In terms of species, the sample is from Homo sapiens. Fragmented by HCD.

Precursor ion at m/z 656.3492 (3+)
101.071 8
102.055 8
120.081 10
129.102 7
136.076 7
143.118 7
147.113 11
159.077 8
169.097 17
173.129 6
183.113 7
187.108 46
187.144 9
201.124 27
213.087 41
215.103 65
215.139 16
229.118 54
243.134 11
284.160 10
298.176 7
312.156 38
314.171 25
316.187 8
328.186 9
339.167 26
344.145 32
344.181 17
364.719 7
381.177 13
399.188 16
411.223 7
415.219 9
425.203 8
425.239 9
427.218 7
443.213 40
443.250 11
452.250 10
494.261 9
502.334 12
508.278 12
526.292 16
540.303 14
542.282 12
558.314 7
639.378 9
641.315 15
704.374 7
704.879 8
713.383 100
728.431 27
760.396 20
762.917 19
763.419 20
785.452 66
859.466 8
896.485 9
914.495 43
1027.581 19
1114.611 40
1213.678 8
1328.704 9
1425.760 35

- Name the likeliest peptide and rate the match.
    VDVEVPDVSLEGPEGKLKG (prob. 99%)

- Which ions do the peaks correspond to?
  502.334 is y5 | 728.431 is y7 | 364.719 is y7 2+ | 785.452 is y8 | 914.495 is y9 | 1027.581 is y10 | 1114.611 is y11 | 1213.678 is y12 | 1328.704 is y13 | 1425.760 is y14 | 713.383 is y14 2+ | 762.917 is y15 2+ | 215.103 is b2 | 314.171 is b3 | 443.213 is b4 | 542.282 is b5 | 896.485 is y9-H2O | 704.374 is y14-H2O 2+ | 425.203 is b4-H2O | 187.108 is a2 | 415.219 is a4 | 173.129 is internal SL-CO | 183.113 is internal SL-H2O | 201.124 is internal SL | 213.087 is internal PD | 215.139 is internal LE-CO | 229.118 is internal VE | 243.134 is internal LE | 312.156 is internal VPD | 328.186 is internal VEV | 344.145 is internal DVE | 399.188 is internal PDVS | 411.223 is internal VPDV | 425.239 is internal VEVP | 641.315 is internal PDVSLE | 102.055 is Imm-E | 704.879 is y14-H2O 2+ 13C | 763.419 is y15 2+ 13C

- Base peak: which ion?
  The peak at m/z 713.383 comes from y14 2+, that is, the last 14 residues (PDVSLEGPEGKLKG), charge 2+.

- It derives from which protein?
  Neuroblast differentiation-associated protein AHNAK (AHNAK, Q09666), residues 1290 to 1308.